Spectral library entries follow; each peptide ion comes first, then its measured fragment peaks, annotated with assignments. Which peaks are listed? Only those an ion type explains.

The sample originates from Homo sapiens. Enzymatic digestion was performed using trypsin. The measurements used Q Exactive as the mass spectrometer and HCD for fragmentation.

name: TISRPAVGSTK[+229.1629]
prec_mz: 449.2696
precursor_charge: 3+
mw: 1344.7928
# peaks
141.102|4% (PA-CO internal)
169.097|7% (PA internal)
187.144|100% (a2)
215.139|8% (b2)
230.161|3% (y2-H2O^2)
230.170|49% (cleaved tag)
244.140|13% (SR internal)
376.276|48% (y1)
412.230|6% (SRPA internal)
444.771|3% (y7^2)
458.273|6% (b4)
459.313|3% (y2-H2O)
477.323|22% (y2)
557.333|8% (y9-H2O^2)
564.355|9% (y3)
566.338|64% (y9^2)
598.368|14% (a6)
603.365|4% (y4-H2O)
621.377|30% (y4)
626.361|17% (b6)
697.434|9% (a7)
720.444|5% (y5)
725.428|4% (b7)
754.455|3% (a8)
782.452|4% (b8)
888.535|13% (y7)
END
Match probability: 99%

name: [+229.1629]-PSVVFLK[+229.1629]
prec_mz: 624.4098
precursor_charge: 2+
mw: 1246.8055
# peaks
120.081|17% (imm. F)
230.170|100% (cleaved tag)
376.276|38% (y1)
386.260|7% (a2)
414.252|23% (b2)
485.328|16% (a3)
489.359|18% (y2)
495.313|2% (b3-H2O)
513.324|28% (b3)
612.392|27% (b4)
636.428|26% (y3)
731.467|3% (a5)
735.497|14% (y4)
759.460|17% (b5)
834.566|5% (y5)
844.554|4% (a6)
872.544|7% (b6)
921.603|2% (y6)
END
Match probability: 99%

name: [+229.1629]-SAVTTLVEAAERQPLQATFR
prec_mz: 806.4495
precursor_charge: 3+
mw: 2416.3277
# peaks
120.081|22% (imm. F)
158.092|6% (y1-NH3)
175.119|35% (y1)
230.170|100% (cleaved tag)
305.161|5% (y2-NH3)
317.202|16% (b1)
339.203|6% (QPL internal)
388.239|20% (b2)
487.309|20% (b3)
494.273|5% (y4)
588.355|20% (b4)
671.393|12% (b5-H2O)
689.405|27% (b5)
694.376|19% (y12^2)
784.476|6% (b6-H2O)
793.440|5% (b13^2)
800.785|7% (p-NH3^3)
802.491|24% (b6)
832.469|31% (y7)
901.558|6% (b7)
915.499|6% (y16^2)
960.523|12% (y8)
966.019|10% (y17^2)
1030.600|6% (b8)
1051.075|11% (y19^2)
1299.678|5% (y11-NH3)
END
Match probability: 99%

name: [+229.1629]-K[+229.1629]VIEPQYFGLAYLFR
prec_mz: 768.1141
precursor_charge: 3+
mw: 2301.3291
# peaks
120.081|62% (imm. F)
136.076|26% (imm. Y)
175.119|32% (y1)
230.170|100% (cleaved tag)
294.218|25% (b1^2)
343.752|47% (b2^2)
400.294|46% (b3^2)
464.815|66% (b4^2)
504.334|24% (b5-H2O^2)
513.341|26% (b5^2)
577.371|52% (b6^2)
587.427|21% (b1)
669.372|15% (y5)
686.497|17% (b2)
760.948|23% (b9^2)
839.478|35% (y7)
928.623|23% (b4)
986.545|37% (y8)
1149.611|26% (y9)
1374.719|41% (y11)
END
Match probability: 99%

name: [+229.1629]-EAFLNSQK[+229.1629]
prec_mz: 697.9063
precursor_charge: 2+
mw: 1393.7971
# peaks
120.081|3% (imm. F)
230.170|100% (cleaved tag)
331.217|19% (a1)
359.213|42% (b1)
376.275|40% (y1)
402.255|14% (a2)
430.249|38% (b2)
504.334|13% (y2)
549.324|17% (a3)
577.318|38% (b3)
591.366|14% (y3)
688.896|4% (p-H2O^2)
689.394|17% (p-NH3^2)
690.405|20% (b4)
705.411|22% (y4)
804.443|20% (b5)
818.496|14% (y5)
891.469|4% (b6)
965.562|13% (y6)
1019.542|5% (b7)
1036.601|21% (y7)
END
Match probability: 99%

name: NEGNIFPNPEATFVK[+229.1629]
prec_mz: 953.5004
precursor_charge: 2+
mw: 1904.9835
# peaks
120.081|14% (imm. F)
172.072|9% (GN internal)
184.108|5% (PN-CO internal)
212.103|28% (PN internal)
216.098|17% (a2)
226.082|14% (b2-H2O)
227.103|16% (PE internal)
228.134|9% (NI internal)
230.170|67% (cleaved tag)
244.093|49% (b2)
283.104|16% (b3-H2O)
284.088|4% (b3-NH3)
285.156|13% (GNI internal)
298.140|18% (PEA internal)
301.114|25% (b3)
376.276|90% (y1)
387.163|10% (a4)
397.147|5% (b4-H2O)
398.131|21% (b4-NH3)
415.157|53% (b4)
438.199|4% (PNPE internal)
475.344|43% (y2)
500.247|19% (a5)
509.235|5% (PNPEA internal)
510.801|8% (y7^2)
511.216|11% (b5-NH3)
528.243|28% (b5)
610.282|4% (PNPEAT internal)
622.414|43% (y3)
723.460|48% (y4)
776.486|4% (y5-H2O)
794.496|44% (y5)
923.541|9% (y6)
1002.581|4% (y7-H2O)
1020.593|100% (y7)
1134.637|11% (y8)
1213.677|10% (y9-H2O)
1231.688|84% (y9)
1378.754|13% (y10)
END
Match probability: 99%